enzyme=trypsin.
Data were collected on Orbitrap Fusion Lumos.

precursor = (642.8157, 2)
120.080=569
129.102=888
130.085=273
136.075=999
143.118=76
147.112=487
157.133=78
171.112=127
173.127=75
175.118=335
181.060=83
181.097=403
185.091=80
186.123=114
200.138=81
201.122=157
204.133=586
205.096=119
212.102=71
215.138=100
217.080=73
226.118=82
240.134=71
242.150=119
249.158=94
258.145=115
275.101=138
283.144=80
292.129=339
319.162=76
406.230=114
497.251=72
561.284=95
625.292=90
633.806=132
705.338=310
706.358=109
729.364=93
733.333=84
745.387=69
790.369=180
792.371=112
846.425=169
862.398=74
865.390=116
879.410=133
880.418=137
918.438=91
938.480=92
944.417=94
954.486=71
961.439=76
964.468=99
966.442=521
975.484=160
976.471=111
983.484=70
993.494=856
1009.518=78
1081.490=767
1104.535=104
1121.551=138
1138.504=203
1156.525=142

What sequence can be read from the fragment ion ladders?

Precursor neutral mass is 1283.617 Da (m/z 642.8157, charge state 2+).

For the y series, read from the C-terminus and start from water plus a proton (19.018):
y1 147.112: +128.094 = K
y2 204.133: +57.021 = G
y3 319.162: +115.029 = D
y? 733.333: +414.171 = a gap that this step does not resolve
y? 846.425: +113.092 = L/I
y? 993.494: +147.069 = F
y? 1121.551: +128.057 = Q
Spacing between the final y ion and MH+: 163.07 = Y

b ions, from the N-terminus, starting at a proton (1.007):
b2 292.129: +291.122 = a mass that would fit Q + Y
b? 1081.490: +789.361 = a gap that this step does not resolve
b? 1138.504: +57.014 = G
Last b -> MH+ - H2O (whole peptide): 128.11 = K

From these steps alone: YQFL(414.171 Da)DGK. Read L as L or I.

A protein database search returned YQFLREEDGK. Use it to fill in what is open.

414.171 = REE (calculated 414.186)
The peptide's calculated mass is 1283.615 Da.

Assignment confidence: secure, 99%
Labelled peaks:
mz,ion
120.080,imm(F)
129.102,y1-H2O+
130.085,y1-NH3+
136.075,imm(Y)
147.112,y1+
186.123,y2-H2O+
204.133,y2+
275.101,b2-NH3+
292.129,b2+
319.162,y3+
497.251,y8++
561.284,y9++
633.806,parent-H2O++
733.333,y6+
846.425,y7+
975.484,y8-H2O+
976.471,y8-NH3+
993.494,y8+
1081.490,b8+
1104.535,y9-NH3+
1121.551,y9+
1138.504,b9+